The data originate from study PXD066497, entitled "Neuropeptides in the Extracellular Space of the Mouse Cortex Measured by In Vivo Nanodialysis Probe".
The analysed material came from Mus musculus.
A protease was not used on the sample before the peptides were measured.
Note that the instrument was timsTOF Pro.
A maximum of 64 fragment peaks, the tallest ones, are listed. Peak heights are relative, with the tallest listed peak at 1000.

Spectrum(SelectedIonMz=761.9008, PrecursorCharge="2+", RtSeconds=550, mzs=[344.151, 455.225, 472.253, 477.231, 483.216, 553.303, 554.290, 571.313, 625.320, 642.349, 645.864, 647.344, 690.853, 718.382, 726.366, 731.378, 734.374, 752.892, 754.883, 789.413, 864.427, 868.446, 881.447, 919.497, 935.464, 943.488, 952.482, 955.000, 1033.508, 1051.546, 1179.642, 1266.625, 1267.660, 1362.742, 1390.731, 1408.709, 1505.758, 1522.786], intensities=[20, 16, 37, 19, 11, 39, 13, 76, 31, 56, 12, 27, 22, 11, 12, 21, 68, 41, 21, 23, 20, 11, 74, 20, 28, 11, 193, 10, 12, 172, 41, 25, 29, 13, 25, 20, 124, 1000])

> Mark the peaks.
y4 = 477.231, y6 +AV = 647.344, y7 +S = 734.374, y8 +F = 881.447, y9 +A = 952.482, y10 +V = 1051.546, y11 +K = 1179.642, y13++ +NS = 690.853, y14++ +A = 726.366, b4 = 344.151, b5 +K = 472.253, b6 +V = 571.313, b7 +A = 642.349, b8 +F = 789.413, b14 = 1390.731, y8-NH3 = 864.427, y9-NH3 = 935.464, b5-NH3 = 455.225, b6-H2O = 553.303, b6-NH3 = 554.290, b7-NH3 = 625.320, a14 = 1362.742, prec-H2O++ = 752.892, prec = 1522.786

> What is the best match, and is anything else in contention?
1. AANSKVAFSAVRSTN (0.99)